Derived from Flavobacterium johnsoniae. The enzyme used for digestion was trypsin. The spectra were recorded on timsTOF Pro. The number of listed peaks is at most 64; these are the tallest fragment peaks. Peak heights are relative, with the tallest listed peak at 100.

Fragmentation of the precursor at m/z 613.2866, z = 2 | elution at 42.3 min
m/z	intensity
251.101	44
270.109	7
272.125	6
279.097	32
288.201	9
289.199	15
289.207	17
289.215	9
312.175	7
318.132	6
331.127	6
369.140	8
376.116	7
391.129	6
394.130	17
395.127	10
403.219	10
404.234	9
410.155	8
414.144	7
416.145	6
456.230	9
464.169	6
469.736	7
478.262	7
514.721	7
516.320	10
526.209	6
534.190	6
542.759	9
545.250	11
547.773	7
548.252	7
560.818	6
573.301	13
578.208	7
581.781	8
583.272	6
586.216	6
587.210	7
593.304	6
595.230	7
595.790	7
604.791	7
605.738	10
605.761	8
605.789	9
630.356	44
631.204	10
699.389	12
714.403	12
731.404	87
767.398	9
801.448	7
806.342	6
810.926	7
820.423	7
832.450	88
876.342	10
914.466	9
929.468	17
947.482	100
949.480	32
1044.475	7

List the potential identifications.
DYDTTNLDIR
Estimated probability: 99%

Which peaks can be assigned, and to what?
288.201 (y2); 516.320 (y4); 630.356 (y5); 731.404 (y6); 832.450 (y7); 947.482 (y8); 279.097 (b2); 394.130 (b3); 929.468 (y8-H2O); 376.116 (b3-H2O); 578.208 (b5-H2O); 251.101 (a2); 318.132 (int(DTT))

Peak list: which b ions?
b2 and b3.

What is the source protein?
Isocitrate dehydrogenase [NADP] (BKM63_11980, A0A1J7BRF2), residues 507 to 516; the same sequence is also encoded elsewhere (other genes: 1).

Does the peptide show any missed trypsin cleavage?
There are none.

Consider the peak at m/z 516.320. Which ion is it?
m/z: 516.320 | Ion: y4 | Description: the last 4 residues (LDIR), charge 1+